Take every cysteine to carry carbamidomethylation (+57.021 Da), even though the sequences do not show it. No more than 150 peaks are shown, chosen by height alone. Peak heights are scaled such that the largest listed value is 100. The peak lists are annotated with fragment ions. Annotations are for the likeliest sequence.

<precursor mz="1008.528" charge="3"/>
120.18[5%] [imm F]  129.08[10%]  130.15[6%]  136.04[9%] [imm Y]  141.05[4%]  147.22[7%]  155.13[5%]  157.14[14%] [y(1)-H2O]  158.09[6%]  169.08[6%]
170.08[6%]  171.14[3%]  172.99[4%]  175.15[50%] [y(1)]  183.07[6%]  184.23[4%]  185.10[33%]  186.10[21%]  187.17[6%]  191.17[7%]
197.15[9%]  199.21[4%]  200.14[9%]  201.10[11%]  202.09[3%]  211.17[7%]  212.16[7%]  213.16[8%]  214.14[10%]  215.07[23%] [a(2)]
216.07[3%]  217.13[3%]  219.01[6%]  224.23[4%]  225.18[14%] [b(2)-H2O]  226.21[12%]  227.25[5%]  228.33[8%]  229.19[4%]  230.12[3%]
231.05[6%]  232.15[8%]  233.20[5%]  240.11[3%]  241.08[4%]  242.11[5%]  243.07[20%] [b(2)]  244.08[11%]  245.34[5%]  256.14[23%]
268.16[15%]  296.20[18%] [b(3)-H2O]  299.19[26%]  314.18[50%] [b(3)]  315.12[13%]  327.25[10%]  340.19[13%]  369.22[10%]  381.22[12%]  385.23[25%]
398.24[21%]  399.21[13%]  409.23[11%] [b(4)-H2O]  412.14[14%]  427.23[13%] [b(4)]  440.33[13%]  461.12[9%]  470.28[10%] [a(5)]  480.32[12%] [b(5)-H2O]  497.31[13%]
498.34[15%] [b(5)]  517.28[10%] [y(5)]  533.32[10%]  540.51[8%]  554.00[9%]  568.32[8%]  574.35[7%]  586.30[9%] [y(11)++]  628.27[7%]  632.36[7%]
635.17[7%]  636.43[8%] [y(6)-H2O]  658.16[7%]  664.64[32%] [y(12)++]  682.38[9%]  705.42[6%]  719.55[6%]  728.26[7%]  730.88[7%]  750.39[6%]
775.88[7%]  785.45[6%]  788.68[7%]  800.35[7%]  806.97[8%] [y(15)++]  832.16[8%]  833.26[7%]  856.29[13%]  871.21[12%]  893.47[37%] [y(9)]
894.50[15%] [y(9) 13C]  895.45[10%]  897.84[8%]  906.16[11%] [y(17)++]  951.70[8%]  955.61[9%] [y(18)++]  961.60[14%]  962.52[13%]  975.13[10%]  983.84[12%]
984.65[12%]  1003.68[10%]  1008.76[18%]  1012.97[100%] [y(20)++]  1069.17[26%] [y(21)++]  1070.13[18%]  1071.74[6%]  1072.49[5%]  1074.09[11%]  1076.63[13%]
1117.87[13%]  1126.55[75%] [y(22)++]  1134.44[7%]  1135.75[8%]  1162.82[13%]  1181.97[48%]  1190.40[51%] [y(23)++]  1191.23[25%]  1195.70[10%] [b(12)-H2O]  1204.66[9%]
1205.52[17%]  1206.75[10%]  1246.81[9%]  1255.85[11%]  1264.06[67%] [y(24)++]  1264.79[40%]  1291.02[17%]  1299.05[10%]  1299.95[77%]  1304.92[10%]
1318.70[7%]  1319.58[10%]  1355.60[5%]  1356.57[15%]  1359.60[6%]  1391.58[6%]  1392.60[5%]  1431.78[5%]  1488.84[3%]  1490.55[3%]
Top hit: ELALAFQNLGGVVVAVDRYDAPAHGVADR
Est. probability: 99%
Next best: none
Mods: none; Chemical formula: C134H211N39O41; Intensity explained: 37%; Backbone bonds with an ion: 16 of 28; Protein match: Phosphoribosylglycinamide formyltransferase 2 Purt (purT, I7F6L3); Position in protein: 110-138; Precursor neutral mass: 3022.562 Da; Order not shown by the fragments: E1-L2, A15-D17, Y19-D20, A21-H24, G25-D28

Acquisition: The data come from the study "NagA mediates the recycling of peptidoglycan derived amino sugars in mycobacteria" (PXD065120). The sample derives from Mycolicibacterium smegmatis. Conditions of this sample: material: whole cells; medium: Middlebrook 7H9; time: mid-exponential phase (OD600 0.8); genotype: wild type. Peptides were produced with trypsin as the protease. These spectra were measured on Orbitrap Fusion. Low-resolution MS/MS; allow 0.5 m/z on fragment masses.